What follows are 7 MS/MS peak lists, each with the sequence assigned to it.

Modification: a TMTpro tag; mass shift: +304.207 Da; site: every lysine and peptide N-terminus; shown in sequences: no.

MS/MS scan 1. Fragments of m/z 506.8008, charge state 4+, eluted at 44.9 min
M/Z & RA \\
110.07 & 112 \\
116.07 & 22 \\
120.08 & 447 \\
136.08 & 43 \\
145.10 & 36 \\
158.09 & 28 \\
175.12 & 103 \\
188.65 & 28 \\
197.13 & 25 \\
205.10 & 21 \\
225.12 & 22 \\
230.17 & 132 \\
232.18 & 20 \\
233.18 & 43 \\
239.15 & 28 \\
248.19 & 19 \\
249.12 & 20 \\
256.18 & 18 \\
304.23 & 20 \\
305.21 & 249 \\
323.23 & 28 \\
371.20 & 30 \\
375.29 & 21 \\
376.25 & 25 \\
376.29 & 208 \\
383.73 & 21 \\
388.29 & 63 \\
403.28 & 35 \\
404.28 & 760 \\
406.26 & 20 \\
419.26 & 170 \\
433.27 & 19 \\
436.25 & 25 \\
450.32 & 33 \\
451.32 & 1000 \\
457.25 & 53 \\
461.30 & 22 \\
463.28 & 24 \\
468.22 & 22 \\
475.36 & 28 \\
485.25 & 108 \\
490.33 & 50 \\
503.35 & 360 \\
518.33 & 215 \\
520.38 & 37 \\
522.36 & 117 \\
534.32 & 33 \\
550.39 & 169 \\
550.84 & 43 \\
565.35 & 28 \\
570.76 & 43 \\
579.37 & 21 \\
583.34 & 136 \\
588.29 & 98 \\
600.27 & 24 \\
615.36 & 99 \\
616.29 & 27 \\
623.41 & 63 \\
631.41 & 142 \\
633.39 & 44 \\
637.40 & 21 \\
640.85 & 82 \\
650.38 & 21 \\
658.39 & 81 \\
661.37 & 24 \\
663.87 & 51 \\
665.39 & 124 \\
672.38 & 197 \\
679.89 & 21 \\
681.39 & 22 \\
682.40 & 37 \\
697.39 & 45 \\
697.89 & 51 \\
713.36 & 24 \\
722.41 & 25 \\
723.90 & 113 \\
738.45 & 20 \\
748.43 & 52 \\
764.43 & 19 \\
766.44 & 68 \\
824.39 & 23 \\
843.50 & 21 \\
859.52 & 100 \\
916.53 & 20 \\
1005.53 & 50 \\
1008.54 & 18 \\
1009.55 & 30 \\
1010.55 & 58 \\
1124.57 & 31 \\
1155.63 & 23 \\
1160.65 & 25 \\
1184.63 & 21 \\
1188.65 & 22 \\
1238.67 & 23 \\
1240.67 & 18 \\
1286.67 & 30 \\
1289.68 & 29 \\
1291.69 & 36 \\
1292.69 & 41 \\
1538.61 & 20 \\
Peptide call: VVQLDVRDNMVK (confident, 99%)
Molecular formula: C76[13C]14H156N20[15N]4O25S
Backbone bonds with an ion: 9 of 11
Fragment ions: 451.32 (y(1)), 550.39 (y(2)), 583.34 (y(7)^2+), 640.85 (y(8)^2+), 697.39 (y(9)^2+), 404.28 (b(1)), 503.35 (b(2)), 631.41 (b(3)), 859.52 (b(5)), 615.36 (b(8)^2+), 672.38 (b(9)^2+), 663.87 (b(9)-17^2+), 376.29 (a(1)), 475.36 (a(2)), 256.18 (internal VR), 371.20 (internal DVR), 485.25 (internal VRDN), 305.21 (tag ion), 697.89 (y(9)^2+ 13C)

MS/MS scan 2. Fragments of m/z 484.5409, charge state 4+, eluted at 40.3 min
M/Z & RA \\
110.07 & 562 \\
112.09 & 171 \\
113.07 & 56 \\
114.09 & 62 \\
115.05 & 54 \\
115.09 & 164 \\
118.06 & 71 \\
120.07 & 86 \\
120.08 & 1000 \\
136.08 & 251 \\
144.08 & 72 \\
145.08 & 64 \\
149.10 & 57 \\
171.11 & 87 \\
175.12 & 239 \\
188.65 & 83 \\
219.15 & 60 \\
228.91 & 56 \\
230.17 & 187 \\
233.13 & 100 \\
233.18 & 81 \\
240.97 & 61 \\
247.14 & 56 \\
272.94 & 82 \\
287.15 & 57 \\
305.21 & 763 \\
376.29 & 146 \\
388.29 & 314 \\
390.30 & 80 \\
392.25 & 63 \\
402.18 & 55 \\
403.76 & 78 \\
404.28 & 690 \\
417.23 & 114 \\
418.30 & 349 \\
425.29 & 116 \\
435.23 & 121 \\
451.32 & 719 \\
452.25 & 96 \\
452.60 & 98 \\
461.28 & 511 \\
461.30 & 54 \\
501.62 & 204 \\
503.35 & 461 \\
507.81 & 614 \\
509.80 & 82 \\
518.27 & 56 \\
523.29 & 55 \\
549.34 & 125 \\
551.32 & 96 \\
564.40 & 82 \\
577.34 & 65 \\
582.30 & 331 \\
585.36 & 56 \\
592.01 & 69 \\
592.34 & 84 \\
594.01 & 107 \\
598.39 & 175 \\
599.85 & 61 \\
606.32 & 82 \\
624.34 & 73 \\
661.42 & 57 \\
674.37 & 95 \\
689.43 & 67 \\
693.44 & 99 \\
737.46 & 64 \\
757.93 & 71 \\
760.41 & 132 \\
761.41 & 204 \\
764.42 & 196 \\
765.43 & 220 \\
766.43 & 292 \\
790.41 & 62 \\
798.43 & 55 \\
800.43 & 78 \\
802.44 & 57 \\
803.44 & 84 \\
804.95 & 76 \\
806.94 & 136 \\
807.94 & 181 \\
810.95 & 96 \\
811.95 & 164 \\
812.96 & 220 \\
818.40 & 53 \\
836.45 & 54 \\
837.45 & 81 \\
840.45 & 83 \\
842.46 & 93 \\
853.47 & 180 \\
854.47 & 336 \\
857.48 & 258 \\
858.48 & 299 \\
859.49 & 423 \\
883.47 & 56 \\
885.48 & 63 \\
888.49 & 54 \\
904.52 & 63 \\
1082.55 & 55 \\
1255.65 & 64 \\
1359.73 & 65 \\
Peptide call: VVFRDPYRFK (confident, 99%)
Molecular formula: C80[13C]14H145N19[15N]4O20
Backbone bonds with an ion: 7 of 9
Fragment ions: 451.32 (y(1)), 598.39 (y(2)), 507.81 (y(5)^2+), 404.28 (b(1)), 503.35 (b(2)), 403.76 (b(4)^2+), 461.28 (b(5)^2+), 509.80 (b(6)^2+), 737.46 (y(3)-17), 757.93 (y(9)-17^2+), 904.52 (b(5)-17), 376.29 (a(1)), 417.23 (internal PYR), 518.27 (internal VFRD), 112.09 (imm(R-17)), 120.08 (imm(F)), 136.08 (imm(Y)), 305.21 (tag ion)

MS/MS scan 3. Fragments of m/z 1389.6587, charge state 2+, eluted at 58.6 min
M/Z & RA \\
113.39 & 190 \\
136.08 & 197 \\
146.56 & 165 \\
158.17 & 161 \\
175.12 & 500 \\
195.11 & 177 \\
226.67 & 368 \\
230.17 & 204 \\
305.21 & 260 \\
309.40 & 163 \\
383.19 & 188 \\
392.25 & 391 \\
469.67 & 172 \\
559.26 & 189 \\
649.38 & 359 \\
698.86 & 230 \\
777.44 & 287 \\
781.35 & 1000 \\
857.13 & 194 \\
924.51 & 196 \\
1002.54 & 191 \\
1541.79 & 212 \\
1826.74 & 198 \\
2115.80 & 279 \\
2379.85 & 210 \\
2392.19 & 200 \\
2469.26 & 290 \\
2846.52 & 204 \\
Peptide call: SVASQFFTQEEGPGIDGMTTSER (probable, 90%)
Molecular formula: C112[13C]7H185N29[15N]2O43S
Backbone bonds with an ion: 6 of 22
Fragment ions: 175.12 (y(1)), 781.35 (y(7)), 392.25 (b(1)), 649.38 (b(4)), 777.44 (b(5)), 924.51 (b(6)), 383.19 (internal PGID), 305.21 (tag ion)

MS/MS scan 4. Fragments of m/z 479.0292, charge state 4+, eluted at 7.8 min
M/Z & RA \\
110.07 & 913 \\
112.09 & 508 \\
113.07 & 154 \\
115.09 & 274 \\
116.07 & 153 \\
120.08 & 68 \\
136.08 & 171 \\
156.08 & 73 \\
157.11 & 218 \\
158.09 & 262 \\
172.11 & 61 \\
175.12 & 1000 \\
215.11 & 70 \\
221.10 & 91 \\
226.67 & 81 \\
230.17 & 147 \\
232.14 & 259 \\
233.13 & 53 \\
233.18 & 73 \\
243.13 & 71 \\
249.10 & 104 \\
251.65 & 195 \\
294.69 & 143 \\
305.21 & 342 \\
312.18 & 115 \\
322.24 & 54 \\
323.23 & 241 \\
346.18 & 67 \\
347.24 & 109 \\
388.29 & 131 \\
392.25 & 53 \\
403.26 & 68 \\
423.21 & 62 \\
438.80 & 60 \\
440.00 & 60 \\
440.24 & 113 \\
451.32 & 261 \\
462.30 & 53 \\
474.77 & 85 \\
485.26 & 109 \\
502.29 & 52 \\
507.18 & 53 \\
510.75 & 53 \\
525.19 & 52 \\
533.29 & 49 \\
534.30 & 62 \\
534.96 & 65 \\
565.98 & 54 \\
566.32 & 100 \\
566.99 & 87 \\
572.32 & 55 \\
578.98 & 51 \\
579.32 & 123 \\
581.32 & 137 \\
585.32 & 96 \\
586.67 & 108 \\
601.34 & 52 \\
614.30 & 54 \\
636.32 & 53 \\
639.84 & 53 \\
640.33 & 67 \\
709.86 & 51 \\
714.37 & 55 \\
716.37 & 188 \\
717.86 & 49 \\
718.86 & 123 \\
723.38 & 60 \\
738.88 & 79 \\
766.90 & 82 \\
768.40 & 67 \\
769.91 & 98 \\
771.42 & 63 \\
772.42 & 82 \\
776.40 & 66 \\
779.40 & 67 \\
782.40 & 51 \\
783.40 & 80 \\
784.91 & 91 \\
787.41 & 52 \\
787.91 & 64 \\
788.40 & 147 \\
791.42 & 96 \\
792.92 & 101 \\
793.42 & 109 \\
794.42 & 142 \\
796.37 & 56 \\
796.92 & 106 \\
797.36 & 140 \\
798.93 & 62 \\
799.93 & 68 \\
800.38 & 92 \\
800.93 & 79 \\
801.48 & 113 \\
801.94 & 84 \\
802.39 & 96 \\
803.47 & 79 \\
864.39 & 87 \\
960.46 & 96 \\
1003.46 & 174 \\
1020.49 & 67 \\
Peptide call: KRPYEENRGR (probable, 90%)
Molecular formula: C70[13C]14H139N23[15N]4O23
Backbone bonds with an ion: 4 of 9
Fragment ions: 175.12 (y(1)), 232.14 (y(2)), 502.29 (y(4)), 251.65 (y(4)^2+), 1020.49 (y(8)), 510.75 (y(8)^2+), 157.11 (y(1)-18), 158.09 (y(1)-17), 215.11 (y(2)-17), 485.26 (y(4)-17), 243.13 (y(4)-17^2+), 614.30 (y(5)-17), 1003.46 (y(8)-17), 438.80 (b(2)-17^2+), 474.77 (p-17^4+), 112.09 (imm(R-17)), 136.08 (imm(Y)), 305.21 (tag ion)

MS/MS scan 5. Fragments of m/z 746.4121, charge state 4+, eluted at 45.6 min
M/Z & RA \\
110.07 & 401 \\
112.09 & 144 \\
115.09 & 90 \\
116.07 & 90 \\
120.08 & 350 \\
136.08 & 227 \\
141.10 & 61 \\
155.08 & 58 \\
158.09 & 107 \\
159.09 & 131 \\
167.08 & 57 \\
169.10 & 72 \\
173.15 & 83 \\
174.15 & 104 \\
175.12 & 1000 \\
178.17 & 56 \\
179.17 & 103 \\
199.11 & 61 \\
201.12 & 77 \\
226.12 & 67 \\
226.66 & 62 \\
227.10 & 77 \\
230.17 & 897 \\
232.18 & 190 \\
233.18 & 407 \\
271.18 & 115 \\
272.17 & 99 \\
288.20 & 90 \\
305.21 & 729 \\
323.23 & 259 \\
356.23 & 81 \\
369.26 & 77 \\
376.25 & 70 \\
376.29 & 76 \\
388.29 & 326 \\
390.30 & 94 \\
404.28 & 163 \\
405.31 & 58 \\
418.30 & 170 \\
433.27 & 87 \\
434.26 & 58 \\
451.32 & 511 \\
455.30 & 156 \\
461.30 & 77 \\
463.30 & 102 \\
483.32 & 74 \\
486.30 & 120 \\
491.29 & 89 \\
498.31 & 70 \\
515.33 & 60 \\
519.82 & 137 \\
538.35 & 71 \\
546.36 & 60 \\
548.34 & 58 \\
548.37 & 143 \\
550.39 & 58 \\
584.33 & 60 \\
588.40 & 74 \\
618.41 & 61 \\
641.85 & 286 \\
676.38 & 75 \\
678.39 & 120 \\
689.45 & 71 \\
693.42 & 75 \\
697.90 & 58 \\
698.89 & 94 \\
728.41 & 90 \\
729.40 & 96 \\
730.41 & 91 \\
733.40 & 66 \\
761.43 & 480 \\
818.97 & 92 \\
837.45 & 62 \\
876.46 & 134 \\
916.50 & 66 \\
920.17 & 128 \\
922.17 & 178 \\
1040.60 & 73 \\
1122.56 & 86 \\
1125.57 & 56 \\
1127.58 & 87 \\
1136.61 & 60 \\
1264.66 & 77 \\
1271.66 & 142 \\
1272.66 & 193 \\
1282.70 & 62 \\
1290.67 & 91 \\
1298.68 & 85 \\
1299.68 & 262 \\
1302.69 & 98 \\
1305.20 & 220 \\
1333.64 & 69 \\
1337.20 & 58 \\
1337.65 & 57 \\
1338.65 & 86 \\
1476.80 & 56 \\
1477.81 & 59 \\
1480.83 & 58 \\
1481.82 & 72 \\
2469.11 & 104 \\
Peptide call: WKDEDISQKDM[Oxidation]YNIIR (confident, 99%)
Molecular formula: C114[13C]21H215N27[15N]6O39S
Backbone bonds with an ion: 8 of 15
Fragment ions: 175.12 (y(1)), 288.20 (y(2)), 515.33 (y(4)), 678.39 (y(5)), 491.29 (b(1)), 519.82 (b(3)^2+), 584.33 (b(4)^2+), 1282.70 (b(5)), 641.85 (b(5)^2+), 158.09 (y(1)-17), 271.18 (y(2)-17), 498.31 (y(4)-17), 761.43 (y(6)-64), 876.46 (y(7)-64), 733.40 (b(7)-17^2+), 463.30 (a(1)), 730.41 (p-64^4+), 112.09 (imm(R-17)), 136.08 (imm(Y)), 159.09 (imm(W)), 305.21 (tag ion)

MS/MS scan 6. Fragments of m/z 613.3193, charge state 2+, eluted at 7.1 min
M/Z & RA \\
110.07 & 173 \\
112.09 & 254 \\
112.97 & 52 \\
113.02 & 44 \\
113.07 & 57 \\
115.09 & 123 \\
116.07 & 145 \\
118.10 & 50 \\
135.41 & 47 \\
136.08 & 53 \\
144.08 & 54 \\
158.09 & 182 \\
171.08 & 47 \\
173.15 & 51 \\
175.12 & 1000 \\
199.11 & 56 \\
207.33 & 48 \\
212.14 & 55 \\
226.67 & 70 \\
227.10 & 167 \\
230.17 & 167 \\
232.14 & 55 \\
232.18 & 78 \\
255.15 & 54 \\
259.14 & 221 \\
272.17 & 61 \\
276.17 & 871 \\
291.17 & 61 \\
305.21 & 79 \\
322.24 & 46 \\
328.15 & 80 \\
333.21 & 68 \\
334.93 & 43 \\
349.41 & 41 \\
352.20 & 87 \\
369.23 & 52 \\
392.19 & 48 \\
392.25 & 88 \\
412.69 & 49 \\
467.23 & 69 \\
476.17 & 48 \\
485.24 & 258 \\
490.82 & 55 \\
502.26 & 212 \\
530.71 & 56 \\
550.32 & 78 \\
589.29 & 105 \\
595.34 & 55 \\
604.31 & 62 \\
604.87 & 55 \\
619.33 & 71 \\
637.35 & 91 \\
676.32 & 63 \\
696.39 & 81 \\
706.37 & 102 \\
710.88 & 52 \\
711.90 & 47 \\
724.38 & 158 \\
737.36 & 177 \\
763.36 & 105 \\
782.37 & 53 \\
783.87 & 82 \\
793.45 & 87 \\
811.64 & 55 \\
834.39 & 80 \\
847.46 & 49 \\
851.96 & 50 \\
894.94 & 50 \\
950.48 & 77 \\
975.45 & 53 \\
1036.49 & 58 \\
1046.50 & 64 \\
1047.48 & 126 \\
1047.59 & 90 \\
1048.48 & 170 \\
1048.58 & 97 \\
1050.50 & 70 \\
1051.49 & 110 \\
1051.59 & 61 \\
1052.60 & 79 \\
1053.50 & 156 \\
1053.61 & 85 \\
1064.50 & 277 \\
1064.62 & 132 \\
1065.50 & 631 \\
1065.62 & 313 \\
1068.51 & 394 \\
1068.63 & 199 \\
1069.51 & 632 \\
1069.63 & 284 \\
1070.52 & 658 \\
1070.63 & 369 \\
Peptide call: SASSSPETR (confident, 99%)
Molecular formula: C43[13C]7H85N13[15N]2O20
Backbone bonds with an ion: 7 of 8
Fragment ions: 175.12 (y(1)), 276.17 (y(2)), 502.26 (y(4)), 589.29 (y(5)), 676.32 (y(6)), 763.36 (y(7)), 834.39 (y(8)), 392.25 (b(1)), 550.32 (b(3)), 637.35 (b(4)), 724.38 (b(5)), 950.48 (b(7)), 158.09 (y(1)-17), 259.14 (y(2)-17), 485.24 (y(4)-17), 619.33 (b(4)-18), 706.37 (b(5)-18), 696.39 (a(5)), 604.31 (p-18^2+), 328.15 (internal PET), 112.09 (imm(R-17)), 305.21 (tag ion)

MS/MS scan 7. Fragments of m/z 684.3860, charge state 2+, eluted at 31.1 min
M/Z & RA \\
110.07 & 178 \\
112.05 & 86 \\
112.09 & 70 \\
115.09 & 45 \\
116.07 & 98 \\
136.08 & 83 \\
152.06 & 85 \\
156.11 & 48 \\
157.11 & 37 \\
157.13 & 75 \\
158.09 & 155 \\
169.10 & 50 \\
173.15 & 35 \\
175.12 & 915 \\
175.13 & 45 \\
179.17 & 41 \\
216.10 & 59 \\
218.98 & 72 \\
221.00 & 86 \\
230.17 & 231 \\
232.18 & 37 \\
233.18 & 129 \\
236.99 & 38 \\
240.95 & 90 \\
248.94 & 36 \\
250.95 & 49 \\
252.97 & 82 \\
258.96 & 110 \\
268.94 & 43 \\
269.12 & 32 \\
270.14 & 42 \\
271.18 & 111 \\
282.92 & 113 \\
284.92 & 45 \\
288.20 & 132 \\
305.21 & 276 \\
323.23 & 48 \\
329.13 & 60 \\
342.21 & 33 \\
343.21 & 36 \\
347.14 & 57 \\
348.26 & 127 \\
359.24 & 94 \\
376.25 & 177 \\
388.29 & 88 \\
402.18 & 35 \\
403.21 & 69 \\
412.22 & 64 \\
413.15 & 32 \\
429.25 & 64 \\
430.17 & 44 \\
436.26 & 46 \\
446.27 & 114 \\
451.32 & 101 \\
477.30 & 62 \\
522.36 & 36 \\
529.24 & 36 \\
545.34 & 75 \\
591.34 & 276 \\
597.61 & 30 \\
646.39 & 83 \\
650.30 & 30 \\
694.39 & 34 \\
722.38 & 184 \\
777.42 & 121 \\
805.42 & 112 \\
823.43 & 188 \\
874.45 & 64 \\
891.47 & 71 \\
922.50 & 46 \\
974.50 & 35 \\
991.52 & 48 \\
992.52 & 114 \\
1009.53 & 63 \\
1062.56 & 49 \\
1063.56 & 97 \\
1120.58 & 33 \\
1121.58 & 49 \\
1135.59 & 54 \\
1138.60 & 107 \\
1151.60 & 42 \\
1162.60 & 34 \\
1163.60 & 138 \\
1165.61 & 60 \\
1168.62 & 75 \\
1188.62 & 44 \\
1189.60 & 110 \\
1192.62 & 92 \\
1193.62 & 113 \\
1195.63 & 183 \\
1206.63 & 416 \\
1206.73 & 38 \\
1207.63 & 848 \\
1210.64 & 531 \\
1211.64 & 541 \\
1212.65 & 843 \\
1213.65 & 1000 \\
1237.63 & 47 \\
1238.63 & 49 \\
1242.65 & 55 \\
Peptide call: ATNMTVSAIR (confident, 99%)
Molecular formula: C51[13C]7H103N15[15N]2O18S
Backbone bonds with an ion: 9 of 9
Fragment ions: 175.12 (y(1)), 288.20 (y(2)), 359.24 (y(3)), 446.27 (y(4)), 545.34 (y(5)), 646.39 (y(6)), 777.42 (y(7)), 891.47 (y(8)), 992.52 (y(9)), 376.25 (b(1)), 477.30 (b(2)), 591.34 (b(3)), 722.38 (b(4)), 823.43 (b(5)), 922.50 (b(6)), 1009.53 (b(7)), 157.11 (y(1)-18), 158.09 (y(1)-17), 271.18 (y(2)-17), 342.21 (y(3)-17), 429.25 (y(4)-17), 874.45 (y(8)-17), 974.50 (y(9)-18), 805.42 (b(5)-18), 991.52 (b(7)-18), 1062.56 (b(8)-18), 348.26 (a(1)), 694.39 (a(4)), 329.13 (internal TNM-18), 347.14 (internal TNM), 112.09 (imm(R-17)), 305.21 (tag ion)

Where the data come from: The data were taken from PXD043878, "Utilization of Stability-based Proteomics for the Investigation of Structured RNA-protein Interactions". Taxonomy: Homo sapiens. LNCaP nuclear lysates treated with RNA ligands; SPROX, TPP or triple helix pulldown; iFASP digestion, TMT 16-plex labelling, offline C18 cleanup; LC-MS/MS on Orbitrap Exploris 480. The peptides result from digestion with trypsin. Instrument: Orbitrap Exploris 480, HCD.